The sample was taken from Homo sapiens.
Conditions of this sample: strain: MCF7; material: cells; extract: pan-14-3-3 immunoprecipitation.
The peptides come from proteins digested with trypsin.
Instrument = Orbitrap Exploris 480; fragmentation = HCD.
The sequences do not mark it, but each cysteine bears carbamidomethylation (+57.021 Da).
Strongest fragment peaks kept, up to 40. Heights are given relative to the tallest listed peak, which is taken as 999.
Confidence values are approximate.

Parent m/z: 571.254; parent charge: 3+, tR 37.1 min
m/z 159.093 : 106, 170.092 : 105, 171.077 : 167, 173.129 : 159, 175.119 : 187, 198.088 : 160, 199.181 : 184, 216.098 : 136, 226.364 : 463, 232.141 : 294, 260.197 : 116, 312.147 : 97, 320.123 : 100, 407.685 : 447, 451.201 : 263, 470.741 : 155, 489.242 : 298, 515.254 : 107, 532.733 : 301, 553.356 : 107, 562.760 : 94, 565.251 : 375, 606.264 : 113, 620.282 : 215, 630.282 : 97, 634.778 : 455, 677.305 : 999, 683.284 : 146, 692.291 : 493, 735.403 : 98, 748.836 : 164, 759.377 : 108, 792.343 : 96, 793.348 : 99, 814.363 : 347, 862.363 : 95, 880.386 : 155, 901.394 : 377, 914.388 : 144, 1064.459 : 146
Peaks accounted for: 175.119 -> y1 +R | 232.141 -> y2 +G | 489.242 -> y5 +GAE | 620.282 -> y6 +M | 677.305 -> y7 +G | 814.363 -> y8 +H | 407.685 -> y8++ | 901.394 -> y9 +S | 451.201 -> y9++ | 1064.459 -> y10 +Y | 532.733 -> y10++ | 606.264 -> y11++ +F | 634.778 -> y12++ +G | 692.291 -> y13++ +D | 748.836 -> y14++ +L | 792.343 -> y15++ +S | 216.098 -> b2 +QS | 683.284 -> y13-H2O++ | 198.088 -> b2-H2O | 793.348 -> b7-H2O | 880.386 -> b8-H2O | 565.251 -> precursor-H2O+++ | 320.123 -> int. DGF
Assignment: QSLDGFYSHGMGAEGR (confident, 99%)
Matched intensity: 73% | Bonds covered: 13 of 15 | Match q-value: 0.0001 | From protein: A-kinase anchor protein 13 (AKAP13, Q12802) | Measured neutral mass: 1710.740 Da | Order not fixed by the main ion series: G12-E14